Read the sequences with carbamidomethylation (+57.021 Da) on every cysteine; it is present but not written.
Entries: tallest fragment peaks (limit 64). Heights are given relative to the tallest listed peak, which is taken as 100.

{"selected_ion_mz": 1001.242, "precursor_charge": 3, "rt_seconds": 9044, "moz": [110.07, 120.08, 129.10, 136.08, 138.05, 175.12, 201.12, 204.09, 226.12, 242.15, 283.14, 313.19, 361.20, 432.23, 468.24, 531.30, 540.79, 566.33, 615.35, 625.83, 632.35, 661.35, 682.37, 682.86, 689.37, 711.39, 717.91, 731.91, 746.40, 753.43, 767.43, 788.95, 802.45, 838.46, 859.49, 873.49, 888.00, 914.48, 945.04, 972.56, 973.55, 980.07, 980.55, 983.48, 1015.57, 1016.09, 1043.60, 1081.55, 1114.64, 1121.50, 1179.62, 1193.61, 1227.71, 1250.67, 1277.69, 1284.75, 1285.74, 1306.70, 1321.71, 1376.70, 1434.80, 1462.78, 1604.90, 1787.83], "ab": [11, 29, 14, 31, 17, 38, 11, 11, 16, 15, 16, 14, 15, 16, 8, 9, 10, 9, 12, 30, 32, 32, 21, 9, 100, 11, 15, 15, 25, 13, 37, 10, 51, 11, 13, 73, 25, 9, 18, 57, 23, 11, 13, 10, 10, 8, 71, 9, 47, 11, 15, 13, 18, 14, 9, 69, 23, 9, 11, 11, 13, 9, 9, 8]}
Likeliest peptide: LGLPGQPRSTWLGVAALGLAAVALGTVAWR (very strong)
Mods: none | Calculated monoisotopic mass: 3000.7025 Da | Explained intensity: 63% | Backbone bonds with an ion: 19 of 29 | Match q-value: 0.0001 | Source protein: Mitochondrial amidoxime reducing component 2 (Mtarc2, Q922Q1) | Position in protein: 12-41 | Precursor neutral mass: 3000.704 Da | Stretches of unproven order: L1-Q6, P7-L12
Peaks accounted for:
- 175.12: y(1)
- 361.20: y(2)
- 432.23: y(3)
- 531.30: y(4)
- 632.35: y(5)
- 689.37: y(6)
- 802.45: y(7)
- 873.49: y(8)
- 972.56: y(9)
- 1043.60: y(10)
- 1114.64: y(11)
- 1227.71: y(12)
- 1284.75: y(13)
- 566.33: b(6)
- 1306.70: b(12)
- 682.37: b(13)++
- 731.91: b(14)++
- 767.43: b(15)++
- 1604.90: b(16)
- 859.49: b(17)++
- 888.00: b(18)++
- 980.07: b(20)++
- 1015.57: b(21)++
- 1285.74: b(27)++
- 201.12: int. TV
- 226.12: int. QP
- 242.15: int. VAA
- 283.14: int. PGQ
- 313.19: int. AALG

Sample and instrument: The biological source of the sample is Mus musculus. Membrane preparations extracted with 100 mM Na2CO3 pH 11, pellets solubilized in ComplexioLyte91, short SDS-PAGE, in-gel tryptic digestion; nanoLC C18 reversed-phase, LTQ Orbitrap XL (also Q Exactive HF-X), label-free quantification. Conditions of this sample: genotype: wild type; material: kidney; extract: integral membrane fraction (carbonate-extracted); time: adult. The proteins were cleaved with trypsin.